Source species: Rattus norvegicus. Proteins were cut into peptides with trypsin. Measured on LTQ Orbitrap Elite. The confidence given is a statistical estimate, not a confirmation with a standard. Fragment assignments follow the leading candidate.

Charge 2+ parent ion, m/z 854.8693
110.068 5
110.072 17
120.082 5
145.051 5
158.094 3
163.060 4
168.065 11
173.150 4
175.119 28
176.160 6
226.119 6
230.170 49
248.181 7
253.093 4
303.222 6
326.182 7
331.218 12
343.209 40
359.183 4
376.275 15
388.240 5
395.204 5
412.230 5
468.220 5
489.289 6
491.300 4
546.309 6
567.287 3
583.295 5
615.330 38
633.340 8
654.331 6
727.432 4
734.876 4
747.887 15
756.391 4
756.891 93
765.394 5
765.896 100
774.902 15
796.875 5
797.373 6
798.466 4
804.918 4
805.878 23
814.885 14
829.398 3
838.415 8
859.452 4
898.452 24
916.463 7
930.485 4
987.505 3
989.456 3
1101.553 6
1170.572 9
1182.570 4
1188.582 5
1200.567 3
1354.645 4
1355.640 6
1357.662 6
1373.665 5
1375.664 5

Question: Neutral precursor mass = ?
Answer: 1707.724 Da, which is the difference m/z − 1.00728 multiplied by 2.

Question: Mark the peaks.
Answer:
| m/z | ion |
|---|---|
| 230.170 | tag ion |
| 343.209 | y3 |
| 615.330 | b5-H3PO4 |
| 175.119 | y1 |
| 898.452 | y9-H3PO4 |
| 805.878 | precursor-H3PO4++ |
| 331.218 | b1 |
| 326.182 | y3-NH3 |
| 489.289 | b3 |
| 303.222 | a1 |
| 546.309 | b4 |
| 1101.553 | b10-H3PO4 |
| 654.331 | y7-H3PO4 |
| 583.295 | y6-H3PO4 |
| 120.082 | imm(F) |
| 412.230 | y4-H3PO4 |
| 388.240 | b2 |
| 859.452 | b7-H3PO4 |
| 930.485 | b8-H3PO4 |
| 158.094 | y1-NH3 |
| 987.505 | b9-H3PO4 |

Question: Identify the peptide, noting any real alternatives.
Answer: [+229.1629]-TGTGS[+79.9663]PFAGNS[+79.9663]PAR - near certain

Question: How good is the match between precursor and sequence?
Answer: Calculation gives m/z 854.8684, hence an error of +1.1 ppm.

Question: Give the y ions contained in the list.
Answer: y1 and y3.

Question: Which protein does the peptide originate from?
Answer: Zinc finger CCCH-type containing 4 (Zc3h4, A0A8I6G746), residues 1267 to 1280 (shared; other genes: 1).

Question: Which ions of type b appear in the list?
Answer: b1, b2, b3 and b4.